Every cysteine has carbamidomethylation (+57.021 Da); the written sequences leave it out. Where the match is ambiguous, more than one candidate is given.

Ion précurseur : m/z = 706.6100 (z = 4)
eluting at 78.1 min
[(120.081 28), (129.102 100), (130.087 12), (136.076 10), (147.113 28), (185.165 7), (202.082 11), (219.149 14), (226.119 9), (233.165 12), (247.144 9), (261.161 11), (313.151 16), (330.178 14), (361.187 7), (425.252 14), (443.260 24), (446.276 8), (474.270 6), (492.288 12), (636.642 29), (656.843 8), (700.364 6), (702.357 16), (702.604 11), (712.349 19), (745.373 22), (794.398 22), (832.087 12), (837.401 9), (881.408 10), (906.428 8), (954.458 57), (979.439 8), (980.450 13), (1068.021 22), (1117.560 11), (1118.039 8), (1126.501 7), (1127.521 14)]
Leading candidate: SNKIFVGGIPHNCGETELREYFKK
P(correct): 0.90
Not ruled out: none found
Mass error: -2.3 ppm
Cleavages seen: 10 of 23
Source protein: DAZ-associated protein 1 (DAZAP1, Q96EP5)
Neutral mass: 2822.411 Da
Fragment assignments: {"120.08": "imm(F)", "129.10": "y1-H2O", "130.09": "y1-NH3", "136.08": "imm(Y)", "147.11": "y1", "202.08": "b2", "219.15": "internal FV-CO", "233.17": "internal IF-CO", "247.14": "internal FV", "261.16": "internal IF", "313.15": "b3-NH3", "330.18": "b3", "361.19": "internal FVGG", "425.25": "b4-H2O", "443.26": "b4", "492.29": "y7²⁺", "636.64": "y15³⁺", "700.36": "y11²⁺", "702.36": "prec-NH3⁴⁺", "702.60": "prec-NH3⁴⁺ 13C", "712.35": "y18³⁺", "745.37": "y19³⁺", "794.40": "y20³⁺", "832.09": "y21³⁺", "837.40": "y13²⁺", "954.46": "y15²⁺", "1068.02": "y18²⁺", "1117.56": "y19²⁺"}

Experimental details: The sample was obtained from Homo sapiens. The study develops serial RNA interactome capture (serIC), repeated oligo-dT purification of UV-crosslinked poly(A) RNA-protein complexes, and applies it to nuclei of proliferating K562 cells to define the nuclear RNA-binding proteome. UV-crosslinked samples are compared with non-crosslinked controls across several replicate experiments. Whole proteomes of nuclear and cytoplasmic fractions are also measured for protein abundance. Conditions of this sample: strain: K562; material: nuclear fraction; extract: total protein; method: nanoLC-MS/MS Q Exactive Plus, data-dependent; fraction: unfractionated. Proteolysis was carried out with trypsin. Dissociation method: HCD.